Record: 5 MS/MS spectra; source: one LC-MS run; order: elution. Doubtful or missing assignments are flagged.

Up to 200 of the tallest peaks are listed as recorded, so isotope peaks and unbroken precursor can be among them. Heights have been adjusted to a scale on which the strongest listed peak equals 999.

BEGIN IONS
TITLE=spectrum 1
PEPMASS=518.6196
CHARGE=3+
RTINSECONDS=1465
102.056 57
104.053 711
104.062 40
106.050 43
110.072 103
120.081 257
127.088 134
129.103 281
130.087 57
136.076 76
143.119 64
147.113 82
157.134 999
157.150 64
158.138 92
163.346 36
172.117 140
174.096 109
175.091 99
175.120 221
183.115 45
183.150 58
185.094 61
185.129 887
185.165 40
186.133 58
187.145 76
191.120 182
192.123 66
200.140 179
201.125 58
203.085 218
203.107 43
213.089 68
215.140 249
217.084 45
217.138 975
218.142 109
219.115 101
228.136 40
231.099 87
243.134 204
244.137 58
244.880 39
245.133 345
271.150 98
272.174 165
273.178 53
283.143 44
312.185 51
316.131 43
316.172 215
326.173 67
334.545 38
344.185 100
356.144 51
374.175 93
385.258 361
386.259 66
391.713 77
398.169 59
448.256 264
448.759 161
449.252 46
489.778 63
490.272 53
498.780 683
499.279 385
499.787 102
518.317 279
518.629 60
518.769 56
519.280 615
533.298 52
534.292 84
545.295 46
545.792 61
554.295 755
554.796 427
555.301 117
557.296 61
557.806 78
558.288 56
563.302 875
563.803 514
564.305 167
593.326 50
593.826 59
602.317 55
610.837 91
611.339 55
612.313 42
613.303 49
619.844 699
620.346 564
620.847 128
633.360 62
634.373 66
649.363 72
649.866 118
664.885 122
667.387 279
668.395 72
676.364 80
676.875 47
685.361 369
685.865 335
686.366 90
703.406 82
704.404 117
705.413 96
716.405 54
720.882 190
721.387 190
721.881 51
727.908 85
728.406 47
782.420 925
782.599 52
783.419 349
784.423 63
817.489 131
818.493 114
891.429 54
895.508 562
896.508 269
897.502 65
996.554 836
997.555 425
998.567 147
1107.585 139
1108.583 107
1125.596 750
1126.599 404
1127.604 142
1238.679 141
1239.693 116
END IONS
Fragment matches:
- 175.120: y1
- 385.258: y3
- 667.387: y6
- 782.420: y7
- 391.713: y7 2+
- 895.508: y8
- 448.256: y8 2+
- 996.554: y9
- 498.780: y9 2+
- 1125.596: y10
- 563.302: y10 2+
- 1238.679: y11
- 619.844: y11 2+
- 685.361: y12 2+
- 720.882: y13 2+
- 185.129: b2
- 316.172: b3
- 489.778: y9-H2O 2+
- 1107.585: y10-H2O
- 554.295: y10-H2O 2+
- 610.837: y11-H2O 2+
- 676.364: y12-H2O 2+
- 157.134: a2
- 175.091: AM-CO internal
- 187.145: TL-CO internal
- 203.085: AM internal
- 213.089: ET-H2O internal
- 215.140: TL internal
- 217.138: MI-CO internal
- 231.099: ET internal
- 243.134: IE internal
- 245.133: MI internal
- 283.143: N[Ammonia-loss]GK internal
- 326.173: IET-H2O internal
- 344.185: IET internal
- 374.175: MIE internal
- 398.169: DN[Ammonia-loss]GK internal
- 102.056: E immonium
- 104.053: M immonium
- 158.138: a2 iso1
- 186.133: b2 iso1
- 218.142: MI-CO internal iso1
- 244.137: IE internal iso1
- 386.259: y3 iso1
- 448.759: y8 2+ iso1
- 499.279: y9 2+ iso1
- 554.796: y10-H2O 2+ iso1
- 555.301: y10-H2O 2+ iso2
- 563.803: y10 2+ iso1
- 564.305: y10 2+ iso2
- 611.339: y11-H2O 2+ iso1
- 620.346: y11 2+ iso1
- 620.847: y11 2+ iso2
- 668.395: y6 iso1
- 685.865: y12 2+ iso1
- 686.366: y12 2+ iso2
- 721.387: y13 2+ iso1
- 783.419: y7 iso1
- 784.423: y7 iso2
- 896.508: y8 iso1
- 997.555: y9 iso1
- 1108.583: y10-H2O iso1
- 1126.599: y10 iso1
- 1127.604: y10 iso2
- 1239.693: y11 iso1
What it could be:
1) LAMIETLDN[Ammonia-loss]GKPIR (prob. 0.75)

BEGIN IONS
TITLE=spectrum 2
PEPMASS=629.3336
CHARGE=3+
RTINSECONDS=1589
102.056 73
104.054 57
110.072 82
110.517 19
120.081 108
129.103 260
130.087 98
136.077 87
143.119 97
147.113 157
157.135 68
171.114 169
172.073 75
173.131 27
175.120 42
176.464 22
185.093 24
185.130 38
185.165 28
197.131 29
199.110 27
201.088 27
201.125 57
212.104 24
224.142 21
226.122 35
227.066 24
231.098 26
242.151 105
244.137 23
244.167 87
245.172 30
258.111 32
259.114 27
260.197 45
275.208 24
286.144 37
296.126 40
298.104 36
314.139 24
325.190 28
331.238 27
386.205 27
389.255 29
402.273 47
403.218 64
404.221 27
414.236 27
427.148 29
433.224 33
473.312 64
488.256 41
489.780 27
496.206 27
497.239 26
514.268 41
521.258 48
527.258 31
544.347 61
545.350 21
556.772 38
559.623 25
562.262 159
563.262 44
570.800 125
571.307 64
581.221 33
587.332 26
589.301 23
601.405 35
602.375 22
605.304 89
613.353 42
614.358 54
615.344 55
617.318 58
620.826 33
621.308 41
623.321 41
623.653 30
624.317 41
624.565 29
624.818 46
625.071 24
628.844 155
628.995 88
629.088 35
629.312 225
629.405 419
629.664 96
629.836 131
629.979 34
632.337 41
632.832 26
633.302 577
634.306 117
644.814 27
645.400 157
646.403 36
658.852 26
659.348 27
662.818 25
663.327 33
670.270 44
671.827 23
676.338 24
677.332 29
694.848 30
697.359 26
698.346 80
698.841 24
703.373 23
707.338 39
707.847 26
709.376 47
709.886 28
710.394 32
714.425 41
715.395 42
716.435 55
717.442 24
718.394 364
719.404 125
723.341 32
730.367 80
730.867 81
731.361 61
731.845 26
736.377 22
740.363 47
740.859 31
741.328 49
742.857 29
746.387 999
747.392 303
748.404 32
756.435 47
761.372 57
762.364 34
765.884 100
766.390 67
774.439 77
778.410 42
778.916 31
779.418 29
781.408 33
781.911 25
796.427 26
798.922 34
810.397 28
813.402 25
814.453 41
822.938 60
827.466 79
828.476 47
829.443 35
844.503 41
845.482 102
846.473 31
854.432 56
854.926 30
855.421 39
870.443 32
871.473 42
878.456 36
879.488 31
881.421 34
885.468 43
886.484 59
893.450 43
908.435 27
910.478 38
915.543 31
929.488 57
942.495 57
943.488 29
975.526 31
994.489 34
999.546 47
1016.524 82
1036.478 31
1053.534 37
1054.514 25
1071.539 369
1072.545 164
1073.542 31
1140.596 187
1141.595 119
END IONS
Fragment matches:
- 147.113: y1
- 260.197: y2
- 331.238: y3
- 402.273: y4
- 473.312: y5
- 544.347: y6
- 645.400: y7
- 774.439: y8
- 845.482: y9
- 942.495: y10
- 1140.596: y12
- 570.800: y12 2+
- 433.224: b3
- 562.262: b4
- 633.302: b5
- 746.387: b6
- 521.258: b9 2+
- 556.772: b10 2+
- 671.827: b12 2+
- 707.338: b13 2+
- 742.857: b14 2+
- 870.443: b17 2+
- 129.103: y1-H2O
- 130.087: y1-NH3
- 756.435: y8-H2O
- 827.466: y9-H2O
- 414.236: y9-H2O 2+
- 662.818: b12-H2O 2+
- 698.346: b13-H2O 2+
- 605.304: a5
- 718.394: a6
- 623.321: p-H2O 3+
- 943.488: p 2+
- 157.135: AL-CO internal
- 171.114: PT-CO internal
- 185.130: AL internal
- 199.110: PT internal
- 201.088: EA internal
- 231.098: ET internal
- 296.126: PTD[Dehydrated] internal
- 298.104: D[Dehydrated]AE internal
- 496.206: PTD[Dehydrated]AE internal
- 102.056: E immonium
- 120.081: F immonium
- 545.350: y6 iso1
- 563.262: b4 iso1
- 571.307: y12 2+ iso1
- 623.653: p-H2O 3+ iso1
- 634.306: b5 iso1
- 646.403: y7 iso1
- 698.841: b13-H2O 2+ iso1
- 719.404: a6 iso1
- 747.392: b6 iso1
- 828.476: y9-H2O iso1
- 1141.595: y12 iso1
What it could be:
1) RFEEALPTD[Dehydrated]AETAAAALK (prob. 0.65)
2) RFEEALPT[Dehydrated]DAETAAAALK (prob. 0.20)
The fragments leave the site open.

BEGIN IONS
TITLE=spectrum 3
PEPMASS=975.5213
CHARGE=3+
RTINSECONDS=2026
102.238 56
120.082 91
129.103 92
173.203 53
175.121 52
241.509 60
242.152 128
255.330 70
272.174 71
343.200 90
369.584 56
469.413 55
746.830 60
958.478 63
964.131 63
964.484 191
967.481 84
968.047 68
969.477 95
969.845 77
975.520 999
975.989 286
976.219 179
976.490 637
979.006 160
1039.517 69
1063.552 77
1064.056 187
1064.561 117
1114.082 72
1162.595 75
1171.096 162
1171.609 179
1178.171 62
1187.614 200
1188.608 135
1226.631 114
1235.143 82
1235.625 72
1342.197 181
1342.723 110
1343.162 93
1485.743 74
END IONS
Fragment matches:
- 175.121: y1
- 1187.614: y12
- 979.006: y19 2+
- 1064.056: y21 2+
- 1171.096: y23 2+
- 1235.143: y24 2+
- 1342.197: y26 2+
- 242.152: b2
- 343.200: b3
- 1162.595: y23-NH3 2+
- 1226.631: y24-NH3 2+
- 969.845: p-NH3 3+
- 975.520: p 3+
- 1064.561: y21 2+ iso1
- 1188.608: y12 iso1
What it could be:
1) LQTLQDVGLGYIHLGQ[Deamidated]PATTLSGGEAQR (prob. 0.75)

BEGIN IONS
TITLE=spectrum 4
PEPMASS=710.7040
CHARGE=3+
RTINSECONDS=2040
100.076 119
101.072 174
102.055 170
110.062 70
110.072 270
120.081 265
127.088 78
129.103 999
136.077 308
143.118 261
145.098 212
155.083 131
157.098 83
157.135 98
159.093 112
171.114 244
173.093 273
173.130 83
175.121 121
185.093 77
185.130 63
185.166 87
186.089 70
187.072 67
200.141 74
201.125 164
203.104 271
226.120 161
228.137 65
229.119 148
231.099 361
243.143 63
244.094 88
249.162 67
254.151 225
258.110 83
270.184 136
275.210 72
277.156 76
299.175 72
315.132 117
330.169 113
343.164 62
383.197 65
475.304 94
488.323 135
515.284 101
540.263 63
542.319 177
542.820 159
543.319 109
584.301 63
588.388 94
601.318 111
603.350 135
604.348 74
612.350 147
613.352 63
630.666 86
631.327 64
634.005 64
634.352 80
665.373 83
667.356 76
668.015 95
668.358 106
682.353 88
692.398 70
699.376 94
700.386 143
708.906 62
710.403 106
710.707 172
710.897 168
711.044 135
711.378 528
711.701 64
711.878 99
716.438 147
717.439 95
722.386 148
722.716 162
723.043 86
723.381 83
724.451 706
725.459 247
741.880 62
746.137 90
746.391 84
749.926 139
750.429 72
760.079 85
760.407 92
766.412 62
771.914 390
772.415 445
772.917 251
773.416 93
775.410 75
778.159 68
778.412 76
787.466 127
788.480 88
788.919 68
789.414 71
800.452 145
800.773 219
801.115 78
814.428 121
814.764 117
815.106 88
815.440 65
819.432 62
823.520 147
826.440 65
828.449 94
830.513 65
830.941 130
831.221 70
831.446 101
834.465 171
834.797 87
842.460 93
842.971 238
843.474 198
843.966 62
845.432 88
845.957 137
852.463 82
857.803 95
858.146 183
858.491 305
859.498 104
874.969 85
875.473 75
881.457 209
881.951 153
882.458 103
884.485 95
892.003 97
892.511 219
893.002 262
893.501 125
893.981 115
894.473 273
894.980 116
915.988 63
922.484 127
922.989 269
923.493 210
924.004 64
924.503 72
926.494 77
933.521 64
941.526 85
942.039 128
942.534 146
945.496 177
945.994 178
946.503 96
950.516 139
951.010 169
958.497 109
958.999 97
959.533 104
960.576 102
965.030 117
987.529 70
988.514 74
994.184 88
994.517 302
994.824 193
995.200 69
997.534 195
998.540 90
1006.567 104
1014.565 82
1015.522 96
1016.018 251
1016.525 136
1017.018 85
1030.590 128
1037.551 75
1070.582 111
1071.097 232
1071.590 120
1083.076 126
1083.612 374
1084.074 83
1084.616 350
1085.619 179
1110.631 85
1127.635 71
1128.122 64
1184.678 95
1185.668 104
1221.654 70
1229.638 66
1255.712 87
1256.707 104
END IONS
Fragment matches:
- 175.121: y1
- 771.914: y13 2+
- 845.432: y14 2+
- 893.981: y15 2+
- 922.484: y16 2+
- 1015.522: y18 2+
- 157.098: b2
- 343.164: b4
- 612.350: y5-H2O
- 842.460: y7-H2O
- 129.103: a2
- 102.055: E immonium
- 120.081: F immonium
- 613.352: y5-H2O iso1
- 772.415: y13 2+ iso1
- 772.917: y13 2+ iso2
- 773.416: y13 2+ iso3
- 922.989: y16 2+ iso1
- 923.493: y16 2+ iso2
- 1016.018: y18 2+ iso1
- 1016.525: y18 2+ iso2
- 1017.018: y18 2+ iso3
What it could be:
1) VGEGPFPTELLEETGERIR as its M+1 isotope (prob. 0.90)

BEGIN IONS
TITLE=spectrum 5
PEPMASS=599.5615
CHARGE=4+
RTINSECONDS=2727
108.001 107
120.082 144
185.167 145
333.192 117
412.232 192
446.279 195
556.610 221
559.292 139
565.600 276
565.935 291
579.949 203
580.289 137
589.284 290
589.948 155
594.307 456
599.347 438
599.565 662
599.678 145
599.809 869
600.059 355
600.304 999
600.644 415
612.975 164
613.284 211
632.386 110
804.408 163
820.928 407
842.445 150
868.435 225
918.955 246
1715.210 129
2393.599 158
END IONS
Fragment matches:
- 333.192: y3
- 446.279: y4
- 868.435: y8
- 804.408: y15 2+
- 918.955: y18 2+
- 412.232: b4
- 559.292: b5
- 120.082: F immonium
What it could be:
1) RTPGFTGADLANLVNEAALLSAR plus a calcium ion in place of two protons (+37.947 Da), site not determined (prob. 0.40)

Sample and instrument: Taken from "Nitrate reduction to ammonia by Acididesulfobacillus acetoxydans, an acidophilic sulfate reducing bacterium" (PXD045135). The specimen is from Acididesulfobacillus acetoxydans. Cells sonicated, proteins reduced, alkylated, captured by protein aggregation capture, trypsin digested, C8 cleanup; nanoLC EASY-nLC1000 C18 50 min gradient, Orbitrap Exploris 480 DDA, MaxQuant LFQ. Experimental condition: strain: DSM 29876; material: cells; medium: anoxic basal medium with glycerol and yeast extract; time: mid-exponential phase; treatment: nitrate as electron acceptor (20 mM nitrate). The digesting enzyme was trypsin. Mass spectrometer Orbitrap Exploris 480, fragmentation HCD.